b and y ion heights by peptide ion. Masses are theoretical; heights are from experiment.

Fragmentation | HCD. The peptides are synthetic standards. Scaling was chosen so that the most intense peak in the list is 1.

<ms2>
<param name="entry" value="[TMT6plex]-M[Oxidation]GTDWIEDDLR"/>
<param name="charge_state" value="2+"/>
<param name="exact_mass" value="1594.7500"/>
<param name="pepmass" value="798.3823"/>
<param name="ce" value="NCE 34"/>
<mass>175.119 288.203 377.206 403.230 518.257 647.299 650.302 760.384 836.381 946.463 949.465 1061.490 1219.559 1308.562</mass>
<y>0.13 1.00 0.03 0.16 0.05 0.01 0.06 0.02 0.03 0.12 0.01 0.03 0.04 0.03</y>
<label>"y1" "y2" "b1" "y3" "y4" "y5" "b4" "y6" "b5" "y7" "b6" "y8" "y10" "b9"</label>
</ms2>

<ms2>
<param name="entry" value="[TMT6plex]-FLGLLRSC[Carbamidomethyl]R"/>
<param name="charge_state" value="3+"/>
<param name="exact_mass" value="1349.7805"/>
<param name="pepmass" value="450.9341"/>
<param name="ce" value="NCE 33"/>
<mass>175.119 335.150 346.187 377.239 422.182 431.240 465.310 487.782 490.323 508.826 547.344 588.842 660.428 773.512 861.472</mass>
<y>0.28 0.06 0.04 0.30 0.49 0.13 0.19 0.21 0.13 0.06 1.00 0.23 0.51 0.04 0.02</y>
<label>"y1" "y2" "y5++" "b1" "y3" "y7++" "b6++" "y8++" "b2" "b7++" "b3" "b8++" "b4" "b5" "y7"</label>
</ms2>

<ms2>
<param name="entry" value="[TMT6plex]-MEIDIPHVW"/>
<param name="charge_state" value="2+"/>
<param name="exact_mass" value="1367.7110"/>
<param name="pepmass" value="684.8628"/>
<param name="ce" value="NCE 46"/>
<mass>205.097 361.211 490.253 603.337 718.364 831.448</mass>
<y>0.02 0.05 0.15 0.06 1.00 0.13</y>
<label>"y1" "b1" "b2" "b3" "b4" "b5"</label>
</ms2>

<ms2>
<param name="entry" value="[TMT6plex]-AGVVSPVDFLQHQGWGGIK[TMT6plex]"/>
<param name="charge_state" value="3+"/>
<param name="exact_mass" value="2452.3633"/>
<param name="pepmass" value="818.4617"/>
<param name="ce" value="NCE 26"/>
<mass>120.081 301.207 358.229 376.276 457.297 487.785 489.360 546.381 556.314 603.403 620.343 643.398 676.885 740.411 750.420 789.482 804.441 807.933 832.952 839.519 846.503 905.994 925.991 949.510 954.546 974.562 983.013 999.044 1039.555 1048.578 1077.089 1101.614 1111.621 1214.698 1239.680 1342.757 1352.764 1479.816</mass>
<y>0.09 0.06 0.02 0.27 0.10 0.04 0.06 0.14 0.52 0.50 0.11 0.20 0.07 0.41 0.39 0.25 1.00 0.05 0.34 0.08 0.88 0.06 0.32 0.06 0.48 0.39 0.06 0.06 0.16 0.02 0.05 0.14 0.22 0.14 0.07 0.28 0.01 0.03</y>
<label>"immonium F" "b1" "b2" "y1" "b3" "y7++" "y2" "y3" "y8++" "y4" "y9++" "b5" "y10++" "b12++" "y11++" "y5" "b13++" "y12++" "b14++" "b7" "y6" "y14++" "b15++" "y15++" "b8" "y7" "b17++" "y16++" "b18++" "y17++" "y18++" "b9" "y8" "b10" "y9" "b11" "y10" "b12"</label>
</ms2>

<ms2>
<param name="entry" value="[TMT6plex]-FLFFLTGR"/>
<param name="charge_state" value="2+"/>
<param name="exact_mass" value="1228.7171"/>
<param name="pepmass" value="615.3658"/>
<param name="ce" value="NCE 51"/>
<mass>175.119 232.140 297.174 333.188 377.239 446.272 490.323 593.341 637.391 740.409 784.460 853.493</mass>
<y>0.51 0.16 0.01 0.14 1.00 0.07 0.98 0.03 0.57 0.05 0.08 0.02</y>
<label>"y1" "y2" "y5++" "y3" "b1" "y4" "b2" "y5" "b3" "y6" "b4" "y7"</label>
</ms2>

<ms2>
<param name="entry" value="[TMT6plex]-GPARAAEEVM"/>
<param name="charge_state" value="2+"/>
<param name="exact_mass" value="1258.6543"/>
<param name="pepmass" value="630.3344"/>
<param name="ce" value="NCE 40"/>
<mass>150.058 249.127 287.192 341.714 377.232 384.244 441.753 455.282 506.275 555.809 611.383 753.457 805.387 882.500 973.477 1011.542</mass>
<y>0.25 0.13 0.18 0.04 0.08 0.02 0.53 0.16 1.00 0.14 0.02 0.02 0.02 0.06 0.11 0.10</y>
<label>"y1" "y2" "b1" "b5++" "b6++" "b2" "b7++" "b3" "b8++" "b9++" "b4" "b6" "y7" "b7" "y9" "b8"</label>
</ms2>

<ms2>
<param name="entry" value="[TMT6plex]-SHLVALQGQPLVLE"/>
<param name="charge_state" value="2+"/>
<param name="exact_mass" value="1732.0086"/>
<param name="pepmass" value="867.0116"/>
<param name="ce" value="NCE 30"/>
<mass>148.060 261.145 360.213 454.261 489.800 518.311 567.345 570.350 582.340 630.867 666.414 687.409 736.943 737.451 793.485 850.535 978.593 1035.615 1163.673 1373.810</mass>
<y>0.02 0.05 0.03 0.04 0.21 0.12 0.09 0.22 1.00 0.21 0.17 0.26 0.07 0.18 0.01 0.15 0.09 0.05 0.27 0.01</y>
<label>"y1" "y2" "y3" "b2" "b7++" "b8++" "b3" "y5" "b9++" "b10++" "b4" "b11++" "b12++" "b5" "b13++" "b6" "b7" "b8" "b9" "b11"</label>
</ms2>

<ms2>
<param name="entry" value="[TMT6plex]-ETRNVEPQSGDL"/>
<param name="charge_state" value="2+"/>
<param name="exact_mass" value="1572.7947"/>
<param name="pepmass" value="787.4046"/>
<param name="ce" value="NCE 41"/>
<mass>132.102 247.129 359.213 391.182 460.260 479.761 519.241 528.288 592.317 616.294 635.833 664.344 721.857 730.405 829.473 958.516 1055.568 1183.627 1215.596</mass>
<y>0.24 0.27 0.48 0.04 0.18 1.00 0.03 0.49 0.47 0.29 0.12 0.10 0.44 0.13 0.11 0.39 0.03 0.06 0.11</y>
<label>"y1" "y2" "b1" "y4" "b2" "b6++" "y5" "b7++" "b8++" "y6" "b9++" "b10++" "b11++" "b4" "b5" "b6" "b7" "b8" "y11"</label>
</ms2>

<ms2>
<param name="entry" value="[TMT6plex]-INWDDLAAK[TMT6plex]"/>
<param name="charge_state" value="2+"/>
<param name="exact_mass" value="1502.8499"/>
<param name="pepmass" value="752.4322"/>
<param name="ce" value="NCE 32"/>
<mass>343.254 376.276 447.313 457.297 518.350 631.434 643.377 746.461 758.403 861.488 873.430 986.514 1047.567 1057.552 1128.589 1161.610</mass>
<y>0.77 0.54 0.51 0.47 0.43 0.96 0.17 0.64 0.64 0.35 1.00 0.26 0.25 0.33 0.23 0.59</y>
<label>"b1" "y1" "y2" "b2" "y3" "y4" "b3" "y5" "b4" "y6" "b5" "b6" "y7" "b7" "b8" "y8"</label>
</ms2>

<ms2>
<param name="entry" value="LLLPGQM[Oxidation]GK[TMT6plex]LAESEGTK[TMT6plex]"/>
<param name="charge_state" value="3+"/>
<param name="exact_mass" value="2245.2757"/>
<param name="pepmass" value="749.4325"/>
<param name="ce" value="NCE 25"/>
<mass>227.175 340.259 376.276 534.345 648.899 663.387 684.418 739.435 748.939 750.419 812.953 876.982 879.462 905.493 950.499 954.019 1010.561 1063.583</mass>
<y>0.42 0.12 0.05 0.09 0.02 0.05 0.05 0.09 0.05 0.72 0.07 0.02 0.09 0.07 0.05 1.00 0.09 0.02</y>
<label>"b2" "b3" "y1" "y3" "b10++" "y4" "b11++" "y10++" "b12++" "y5" "y11++" "y12++" "y6" "y13++" "y7" "y14++" "y15++" "y8"</label>
</ms2>

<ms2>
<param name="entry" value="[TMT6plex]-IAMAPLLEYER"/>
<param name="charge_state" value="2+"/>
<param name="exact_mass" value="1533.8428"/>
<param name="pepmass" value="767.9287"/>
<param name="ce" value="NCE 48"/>
<mass>175.119 304.162 343.254 414.291 467.225 545.332 596.267 616.369 709.352 713.422 822.436 826.506 919.488 939.590 990.525 1121.566 1192.603</mass>
<y>0.84 0.11 0.75 1.00 0.27 0.73 0.06 0.86 0.04 0.08 0.02 0.16 0.09 0.01 0.04 0.02 0.06</y>
<label>"y1" "y2" "b1" "b2" "y3" "b3" "y4" "b4" "y5" "b5" "y6" "b6" "y7" "b7" "y8" "y9" "y10"</label>
</ms2>

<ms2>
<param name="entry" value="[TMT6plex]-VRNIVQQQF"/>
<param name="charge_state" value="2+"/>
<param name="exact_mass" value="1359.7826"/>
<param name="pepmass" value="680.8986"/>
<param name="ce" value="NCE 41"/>
<mass>166.086 294.145 329.239 356.737 406.271 470.301 485.340 534.330 598.359 599.383 712.467 811.535 939.594 1032.558 1067.652</mass>
<y>0.35 0.10 0.17 0.29 0.44 1.00 0.14 0.60 0.22 0.32 0.42 0.74 0.86 0.10 0.26</y>
<label>"y1" "y2" "b1" "b4++" "b5++" "b6++" "b2" "b7++" "b8++" "b3" "b4" "b5" "b6" "y8" "b7"</label>
</ms2>

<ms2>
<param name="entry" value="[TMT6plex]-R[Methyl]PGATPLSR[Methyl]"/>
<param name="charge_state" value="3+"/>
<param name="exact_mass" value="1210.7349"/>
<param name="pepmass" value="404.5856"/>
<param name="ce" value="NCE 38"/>
<mass>189.135 200.647 243.655 276.167 277.684 294.179 313.203 363.727 389.251 400.287 406.735 412.253 468.795 486.303 512.311 587.351 625.398 658.388 715.410 726.446 812.462</mass>
<y>0.81 0.14 0.40 0.26 0.03 0.03 0.13 0.50 0.41 0.03 0.10 0.16 0.19 1.00 0.06 0.10 0.03 0.04 0.09 0.10 0.25</y>
<label>"y1" "b1++" "y4++" "y2" "b3++" "y5++" "b4++" "b5++" "y3" "b1" "y8++" "b6++" "b7++" "y4" "b8++" "y5" "b4" "y6" "y7" "b5" "y8"</label>
</ms2>

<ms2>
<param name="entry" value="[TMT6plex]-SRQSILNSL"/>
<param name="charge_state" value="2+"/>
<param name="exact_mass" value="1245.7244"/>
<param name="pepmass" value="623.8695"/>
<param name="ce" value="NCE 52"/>
<mass>132.102 219.134 317.202 344.701 401.243 457.785 473.303 514.806 559.345 601.362 646.377 688.394 801.478</mass>
<y>0.62 0.48 0.52 1.00 0.24 0.09 0.97 0.05 0.05 0.16 0.12 0.43 0.17</y>
<label>"y1" "y2" "b1" "b4++" "b5++" "b6++" "b2" "b7++" "y5" "b3" "y6" "b4" "b5"</label>
</ms2>